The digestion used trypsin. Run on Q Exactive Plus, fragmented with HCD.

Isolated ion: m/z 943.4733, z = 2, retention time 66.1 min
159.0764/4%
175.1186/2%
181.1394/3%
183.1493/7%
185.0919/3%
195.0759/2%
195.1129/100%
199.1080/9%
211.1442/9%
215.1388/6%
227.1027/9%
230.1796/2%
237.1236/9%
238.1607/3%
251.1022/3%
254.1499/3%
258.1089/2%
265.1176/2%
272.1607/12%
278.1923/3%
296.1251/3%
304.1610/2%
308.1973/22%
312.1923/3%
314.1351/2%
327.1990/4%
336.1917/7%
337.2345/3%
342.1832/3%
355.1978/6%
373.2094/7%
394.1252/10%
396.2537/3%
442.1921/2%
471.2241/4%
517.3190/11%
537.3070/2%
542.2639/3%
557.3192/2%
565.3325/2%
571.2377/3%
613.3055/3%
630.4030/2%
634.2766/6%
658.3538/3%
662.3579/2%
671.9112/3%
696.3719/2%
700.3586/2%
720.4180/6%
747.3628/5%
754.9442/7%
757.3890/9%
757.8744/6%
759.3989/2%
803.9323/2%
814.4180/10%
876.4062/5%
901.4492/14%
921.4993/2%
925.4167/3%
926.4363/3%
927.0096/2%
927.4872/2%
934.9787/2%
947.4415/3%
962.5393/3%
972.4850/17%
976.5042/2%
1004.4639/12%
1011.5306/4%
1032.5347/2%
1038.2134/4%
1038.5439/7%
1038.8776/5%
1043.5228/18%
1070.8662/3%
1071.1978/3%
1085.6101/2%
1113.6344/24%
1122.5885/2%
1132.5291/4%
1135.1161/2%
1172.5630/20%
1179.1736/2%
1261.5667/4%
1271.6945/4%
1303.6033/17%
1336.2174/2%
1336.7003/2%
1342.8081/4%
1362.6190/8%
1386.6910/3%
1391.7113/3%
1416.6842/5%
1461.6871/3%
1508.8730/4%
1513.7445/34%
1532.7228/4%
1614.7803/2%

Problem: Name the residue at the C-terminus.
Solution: Arginine (R).

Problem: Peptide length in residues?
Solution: 19 residues in total.

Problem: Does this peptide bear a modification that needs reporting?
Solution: Yes; a heavy SILAC label on R19.

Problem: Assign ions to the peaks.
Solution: 181.14 y1 | 238.16 y2 | 537.31 y5 | 757.39 y7 | 814.42 y8 | 901.45 y9 | 972.49 y10 | 1043.52 y11 | 1172.56 y12 | 1303.60 y13 | 1416.68 y14 | 1513.74 y15 | 1614.78 y16 | 159.08 b2 | 272.16 b3 | 373.21 b4 | 254.15 b3-18 | 355.20 b4-18 | 565.33 b6-18 | 696.37 b7-18 | 312.19 internal LTP | 342.18 internal PLM | 471.22 internal PLME | 542.26 internal PLMEA | 613.31 internal PLMEAA

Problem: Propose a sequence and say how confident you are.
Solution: TGLTPLMEAASGGYAEVGR(+6.02) (99%)

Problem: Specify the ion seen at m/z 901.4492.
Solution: Ion: y9. m/z: 901.4492. Corresponds to the last 9 residues (SGGYAEVGR), charge 1+.

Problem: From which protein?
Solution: Ankyrin repeat and KH domain-containing protein 1 (ANKHD1, Q8IWZ3), residues 1256 to 1274 (shared; other genes: 1).